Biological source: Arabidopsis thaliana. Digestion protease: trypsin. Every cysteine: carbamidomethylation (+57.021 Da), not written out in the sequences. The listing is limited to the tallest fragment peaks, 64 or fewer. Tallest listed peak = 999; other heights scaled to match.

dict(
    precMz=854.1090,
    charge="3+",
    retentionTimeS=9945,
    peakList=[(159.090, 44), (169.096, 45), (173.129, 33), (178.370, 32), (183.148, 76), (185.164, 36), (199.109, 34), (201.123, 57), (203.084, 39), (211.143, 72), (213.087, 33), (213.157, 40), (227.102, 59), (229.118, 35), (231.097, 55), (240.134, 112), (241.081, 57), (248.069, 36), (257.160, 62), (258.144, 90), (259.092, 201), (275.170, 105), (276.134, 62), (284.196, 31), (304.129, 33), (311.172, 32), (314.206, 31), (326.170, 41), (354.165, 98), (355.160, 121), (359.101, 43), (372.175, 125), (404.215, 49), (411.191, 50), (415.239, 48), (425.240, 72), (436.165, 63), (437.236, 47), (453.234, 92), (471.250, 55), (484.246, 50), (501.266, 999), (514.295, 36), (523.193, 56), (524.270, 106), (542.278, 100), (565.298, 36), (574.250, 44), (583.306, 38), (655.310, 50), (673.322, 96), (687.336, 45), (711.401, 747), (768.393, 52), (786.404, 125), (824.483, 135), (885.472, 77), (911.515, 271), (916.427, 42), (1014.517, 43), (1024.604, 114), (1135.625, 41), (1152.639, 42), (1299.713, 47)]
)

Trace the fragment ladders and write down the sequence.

With m/z 854.1090 and charge 3+, the precursor has a neutral mass of 2559.305 Da.

y ions in order from the C-terminus, measured from water plus a proton (19.018):
y2 275.170: +256.152 = perhaps K + Q (order unknown)
y3 404.215: +129.045 = E
y4 501.266: +97.051 = P
y6 711.401: +210.135 = perhaps L/I + P (order unknown)
y7 824.483: +113.082 = L/I
y8 911.515: +87.032 = S
y9 1024.604: +113.089 = L/I
y11 1299.713: +275.109 = perhaps F + Q, or M(+15.99) + Q (order unknown)
The gap from the last y ion to the whole peptide (MH+) is 1260.60, which corresponds to residues left unassigned

b ladder from the N-terminus, baseline proton = 1.007:
b2 259.092: +258.085 = a gap consistent with E + E
b3 372.175: +113.083 = L/I
b4 471.250: +99.075 = V
b5 542.278: +71.028 = A
b6 673.322: +131.044 = M
b7 786.404: +113.082 = L/I
b8 885.472: +99.068 = V
b9 1014.517: +129.045 = E

From b 1014.517, y 1299.713 and the neutral mass: 247.09 = residues left unassigned

Result: {258.085}LVAMLVE{247.09}{275.109}LSL{210.135}PE{256.152}, incomplete where a mass is shown. Read L as L or I.

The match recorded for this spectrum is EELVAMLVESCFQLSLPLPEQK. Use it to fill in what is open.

The gap of 258.085 is EE, calculated 258.085.
The gap of 247.09 is SC[Carbamidomethyl], calculated 247.063.
The gap of 275.109 is FQ, calculated 275.127.
The gap of 210.135 is PL, calculated 210.137.
The gap of 256.152 is QK, calculated 256.154.
Total: 2559.296 Da calculated, 2559.305 Da from the precursor.

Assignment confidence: 0.99
Ions assigned:
  173.129 internal LS-CO
  183.148 internal LP-CO
  185.164 internal LV-CO
  199.109 internal PE-CO
  201.123 internal LS
  203.084 internal AM
  211.143 internal LP
  213.157 internal LV
  227.102 internal PE
  229.118 internal VE
  231.097 a2
  241.081 b2-H2O
  248.069 internal SC
  257.160 y2-H2O
  258.144 y2-NH3
  259.092 b2
  275.170 y2
  276.134 internal FQ
  284.196 internal LVA
  314.206 internal LSL
  354.165 b3-H2O
  355.160 internal PEQ
  372.175 b3
  404.215 y3
  415.239 internal LVAM
  436.165 internal CFQ
  437.236 internal PLPE
  453.234 b4-H2O
  471.250 b4
  484.246 y4-NH3
  501.266 y4
  523.193 internal SCFQ
  524.270 b5-H2O
  542.278 b5
  565.298 internal PLPEQ
  655.310 b6-H2O
  673.322 b6
  711.401 y6
  768.393 b7-H2O
  786.404 b7
  824.483 y7
  885.472 b8
  911.515 y8
  1014.517 b9
  1024.604 y9
  1135.625 y10-NH3
  1299.713 y11